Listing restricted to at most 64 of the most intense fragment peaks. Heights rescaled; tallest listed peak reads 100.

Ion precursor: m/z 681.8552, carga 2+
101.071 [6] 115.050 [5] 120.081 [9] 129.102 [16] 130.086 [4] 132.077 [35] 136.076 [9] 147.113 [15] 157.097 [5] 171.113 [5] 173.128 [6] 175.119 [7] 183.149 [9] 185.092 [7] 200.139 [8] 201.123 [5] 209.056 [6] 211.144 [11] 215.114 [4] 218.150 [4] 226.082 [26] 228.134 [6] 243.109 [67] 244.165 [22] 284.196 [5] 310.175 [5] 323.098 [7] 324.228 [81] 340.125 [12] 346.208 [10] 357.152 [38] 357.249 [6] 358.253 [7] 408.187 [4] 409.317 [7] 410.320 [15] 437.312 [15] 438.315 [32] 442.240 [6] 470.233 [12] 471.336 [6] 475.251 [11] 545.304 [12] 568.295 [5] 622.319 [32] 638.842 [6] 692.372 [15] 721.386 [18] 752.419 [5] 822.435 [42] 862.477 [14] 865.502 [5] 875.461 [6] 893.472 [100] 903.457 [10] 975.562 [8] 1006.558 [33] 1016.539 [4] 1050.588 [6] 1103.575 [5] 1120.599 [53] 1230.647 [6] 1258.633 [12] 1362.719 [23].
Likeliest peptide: NQNIATVFEQAK
P(correct): 99%
Modified residues: none
Monoisotopic mass: 1361.6939 Da
Matched intensity: 56%
Cleavages seen: 10 of 11
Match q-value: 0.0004
Order not fixed by the main ion series: N1-Q2
Ion assignments:
147.113  y1
218.150  y2
346.208  y3
475.251  y4
622.319  y5
721.386  y6
822.435  y7
893.472  y8
1006.558  y9
1120.599  y10
243.109  b2
357.152  b3
470.233  b4
129.102  y1-H2O
130.086  y1-NH3
200.139  y2-H2O
201.123  y2-NH3
875.461  y8-H2O
1103.575  y10-NH3
1230.647  y11-H2O
226.082  b2-NH3
340.125  b3-NH3
215.114  a2
442.240  a4
228.134  int. NI
101.071  Q immonium
120.081  F immonium

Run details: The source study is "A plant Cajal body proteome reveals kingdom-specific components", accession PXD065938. The sample was prepared from Nicotiana benthamiana. Recorded for this sample: material: leaf nuclear fractions and isolated Cajal bodies; extract: fluorescence-activated sorted nuclei and particles, crosslink reversed; method: label-free, Orbitrap Exploris 480, top20 HCD; pooled peak list. The protein sample was treated with trypsin for digestion. Note that fragments of known charge are reported as if singly charged.